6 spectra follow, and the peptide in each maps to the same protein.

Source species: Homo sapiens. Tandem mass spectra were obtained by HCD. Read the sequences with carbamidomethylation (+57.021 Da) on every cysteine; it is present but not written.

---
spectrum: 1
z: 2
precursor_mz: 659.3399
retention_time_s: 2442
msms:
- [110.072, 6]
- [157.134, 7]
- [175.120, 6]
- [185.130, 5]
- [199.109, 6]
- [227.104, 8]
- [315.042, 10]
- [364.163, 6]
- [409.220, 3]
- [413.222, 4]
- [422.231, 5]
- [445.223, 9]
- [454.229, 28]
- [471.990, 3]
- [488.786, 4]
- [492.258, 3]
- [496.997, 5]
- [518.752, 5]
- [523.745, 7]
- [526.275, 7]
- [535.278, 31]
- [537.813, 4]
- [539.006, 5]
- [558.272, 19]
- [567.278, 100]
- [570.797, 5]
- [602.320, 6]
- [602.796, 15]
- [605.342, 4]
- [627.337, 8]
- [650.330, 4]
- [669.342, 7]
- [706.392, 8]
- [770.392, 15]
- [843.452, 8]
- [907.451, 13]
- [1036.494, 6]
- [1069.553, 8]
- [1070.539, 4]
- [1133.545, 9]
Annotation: 110.072 immonium H; 157.134 a2; 175.120 y1; 185.130 b2; 199.109 internal-PE-CO; 227.104 internal-PE; 364.163 internal-PEH; 409.220 y3; 422.231 y7-CH4SO^2; 445.223 y7-H2O^2; 454.229 y7^2; 492.258 y4-CH4SO; 518.752 y8^2; 535.278 y9-CH4SO^2; 558.272 y9-H2O^2; 567.278 y9^2; 570.797 y10-CH4SO^2; 602.796 y10^2; 605.342 y5-CH4SO; 627.337 precursor-CH4SO^2; 650.330 precursor-H2O^2; 669.342 y5; 706.392 y6-CH4SO; 770.392 y6; 843.452 y7-CH4SO; 907.451 y7; 1036.494 y8; 1069.553 y9-CH4SO; 1133.545 y9
Putative IDs:
1) LAPEHTLM[Oxidation]SFR, 99%

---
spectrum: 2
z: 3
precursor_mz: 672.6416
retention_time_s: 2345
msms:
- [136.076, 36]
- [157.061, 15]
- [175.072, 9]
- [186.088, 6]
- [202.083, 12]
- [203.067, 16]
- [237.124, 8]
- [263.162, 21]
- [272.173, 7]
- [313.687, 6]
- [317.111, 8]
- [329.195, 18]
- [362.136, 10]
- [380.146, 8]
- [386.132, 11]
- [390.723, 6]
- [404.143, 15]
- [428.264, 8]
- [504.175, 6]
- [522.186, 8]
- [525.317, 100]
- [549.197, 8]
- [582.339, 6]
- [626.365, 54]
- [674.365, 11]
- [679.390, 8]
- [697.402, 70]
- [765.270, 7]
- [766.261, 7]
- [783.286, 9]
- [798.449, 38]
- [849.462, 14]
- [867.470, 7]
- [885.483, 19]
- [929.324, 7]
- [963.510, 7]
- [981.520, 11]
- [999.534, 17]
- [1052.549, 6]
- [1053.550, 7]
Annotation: 136.076 immonium Y; 175.072 a2; 186.088 internal-AN; 202.083 internal-NS; 203.067 b2; 263.162 y5^2; 272.173 y2; 313.687 y6^2; 317.111 b3; 329.195 y3; 362.136 internal-YDT-H2O; 380.146 internal-YDT; 386.132 b4-H2O; 390.723 y8-H2O^2; 404.143 b4; 428.264 y4; 525.317 y5; 549.197 b5-H2O; 626.365 y6; 679.390 y7-H2O; 697.402 y7; 765.270 b7-H2O; 766.261 b7-NH3; 783.286 b7; 798.449 y8; 867.470 y9-H2O; 885.483 y9; 929.324 b8-NH3; 981.520 y10-H2O; 999.534 y10; 1052.549 y11-H2O; 1053.550 y11-H2O isotope
Putative IDs:
1) SDNSYDTYANSTATPVGPR, 99%

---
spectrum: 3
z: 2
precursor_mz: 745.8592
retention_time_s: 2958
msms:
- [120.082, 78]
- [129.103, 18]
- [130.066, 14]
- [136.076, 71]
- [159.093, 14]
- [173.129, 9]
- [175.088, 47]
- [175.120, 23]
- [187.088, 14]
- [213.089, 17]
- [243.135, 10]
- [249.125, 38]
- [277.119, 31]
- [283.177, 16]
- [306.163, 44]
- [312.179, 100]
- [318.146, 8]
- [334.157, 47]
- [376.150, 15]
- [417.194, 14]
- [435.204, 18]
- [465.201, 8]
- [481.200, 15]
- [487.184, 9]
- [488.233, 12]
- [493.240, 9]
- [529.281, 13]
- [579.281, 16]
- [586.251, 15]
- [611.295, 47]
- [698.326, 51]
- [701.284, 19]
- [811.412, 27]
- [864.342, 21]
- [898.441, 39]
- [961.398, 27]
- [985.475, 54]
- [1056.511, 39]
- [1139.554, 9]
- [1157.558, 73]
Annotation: 120.082 immonium F; 159.093 immonium W; 175.120 y1; 306.163 a2; 312.179 y2; 334.157 b2; 417.194 b3-H2O; 435.204 b3; 488.233 b4-H2O; 493.240 y9^2; 579.281 y11^2; 611.295 y5; 698.326 y6; 811.412 y7; 898.441 y8; 985.475 y9; 1056.511 y10; 1139.554 y11-H2O; 1157.558 y11
Putative IDs:
1) FWTASSLSPSDHR, 99%

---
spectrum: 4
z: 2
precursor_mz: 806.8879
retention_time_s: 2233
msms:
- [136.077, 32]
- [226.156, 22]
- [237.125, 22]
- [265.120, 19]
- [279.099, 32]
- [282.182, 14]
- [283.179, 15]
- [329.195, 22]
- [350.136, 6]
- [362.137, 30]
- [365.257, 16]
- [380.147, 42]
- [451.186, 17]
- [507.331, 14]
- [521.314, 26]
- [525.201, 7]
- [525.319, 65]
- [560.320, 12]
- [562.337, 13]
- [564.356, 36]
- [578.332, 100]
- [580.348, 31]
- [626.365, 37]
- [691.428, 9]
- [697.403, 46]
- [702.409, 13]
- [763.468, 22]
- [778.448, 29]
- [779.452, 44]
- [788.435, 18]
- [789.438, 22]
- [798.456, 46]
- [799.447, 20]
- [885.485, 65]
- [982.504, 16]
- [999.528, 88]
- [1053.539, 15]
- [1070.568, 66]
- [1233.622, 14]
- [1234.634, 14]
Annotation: 136.077 immonium Y; 237.125 internal-TY-CO; 265.120 internal-TY; 279.099 b2; 329.195 y3; 362.137 b3-H2O; 380.147 b3; 451.186 internal-DTYA; 525.201 b4-H2O; 525.319 y5; 626.365 y6; 697.403 y7; 798.456 y8; 885.485 y9; 982.504 y10-NH3; 999.528 y10; 1053.539 y11-NH3; 1070.568 y11; 1233.622 y12; 1234.634 y12 isotope
Putative IDs:
1) YDTYANSTATPVGPR, 99%

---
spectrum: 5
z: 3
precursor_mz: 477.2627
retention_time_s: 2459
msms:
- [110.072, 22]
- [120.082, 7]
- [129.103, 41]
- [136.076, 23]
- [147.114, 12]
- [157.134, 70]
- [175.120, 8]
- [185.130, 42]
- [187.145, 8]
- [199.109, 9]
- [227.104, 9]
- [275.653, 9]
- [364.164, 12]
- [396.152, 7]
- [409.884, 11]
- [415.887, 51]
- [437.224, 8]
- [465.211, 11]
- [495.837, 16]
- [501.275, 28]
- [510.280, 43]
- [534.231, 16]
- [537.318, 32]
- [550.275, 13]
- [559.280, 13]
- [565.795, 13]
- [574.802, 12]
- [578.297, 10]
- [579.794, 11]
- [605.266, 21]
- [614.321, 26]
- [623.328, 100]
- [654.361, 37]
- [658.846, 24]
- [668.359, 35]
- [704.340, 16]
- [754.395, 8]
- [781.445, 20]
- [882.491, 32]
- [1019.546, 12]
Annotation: 110.072 immonium H; 120.082 immonium F; 129.103 y1-H2O; 147.114 y1; 157.134 a2; 185.130 b2; 199.109 internal-PE-CO; 227.104 internal-PE; 364.164 internal-PEH; 415.887 y10^3; 465.211 internal-PEHT; 501.275 y8-H2O^2; 510.280 y8^2; 537.318 y4; 565.795 y9-H2O^2; 574.802 y9^2; 578.297 internal-PEHTL; 614.321 y10-H2O^2; 623.328 y10^2; 658.846 y11^2; 668.359 y5; 781.445 y6; 882.491 y7; 1019.546 y8
Putative IDs:
1) LAPEHTLMSFRK, 99%

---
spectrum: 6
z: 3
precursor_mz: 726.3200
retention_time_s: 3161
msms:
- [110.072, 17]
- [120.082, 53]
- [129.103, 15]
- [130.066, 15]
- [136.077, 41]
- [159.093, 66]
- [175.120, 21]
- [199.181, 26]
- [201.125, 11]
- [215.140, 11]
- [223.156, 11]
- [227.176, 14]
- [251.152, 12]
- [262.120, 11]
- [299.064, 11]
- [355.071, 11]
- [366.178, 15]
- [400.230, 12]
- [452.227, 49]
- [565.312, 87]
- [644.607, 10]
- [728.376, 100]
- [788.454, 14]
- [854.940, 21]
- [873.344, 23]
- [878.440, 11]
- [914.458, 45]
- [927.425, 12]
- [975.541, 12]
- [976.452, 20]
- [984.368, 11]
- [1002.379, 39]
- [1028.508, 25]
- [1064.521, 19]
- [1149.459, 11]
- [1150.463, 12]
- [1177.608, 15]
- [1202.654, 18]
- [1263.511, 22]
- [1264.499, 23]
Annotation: 110.072 immonium H; 120.082 immonium F; 136.077 immonium Y; 159.093 immonium W; 175.120 y1; 201.125 a2; 262.120 internal-FN; 366.178 b3; 452.227 y3; 565.312 y4; 728.376 y5; 873.344 b7; 914.458 y6; 984.368 b8-H2O; 1002.379 b8; 1028.508 y7; 1149.459 b9; 1150.463 b9 isotope; 1263.511 b10
Putative IDs:
1) EVHNDYDEFNWYLYNR, 99%

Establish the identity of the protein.
Glycerophosphodiester phosphodiesterase domain-containing protein 5 (GDPD5, Q8WTR4).

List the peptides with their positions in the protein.
EVHNDYDEFNWYLYNR (64-79), LAPEHTLMSFR (239-249), LAPEHTLMSFRK (239-250), FWTASSLSPSDHR (320-332), SDNSYDTYANSTATPVGPR (572-590), YDTYANSTATPVGPR (576-590).

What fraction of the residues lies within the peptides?
10%, that is 60 of 605 residues.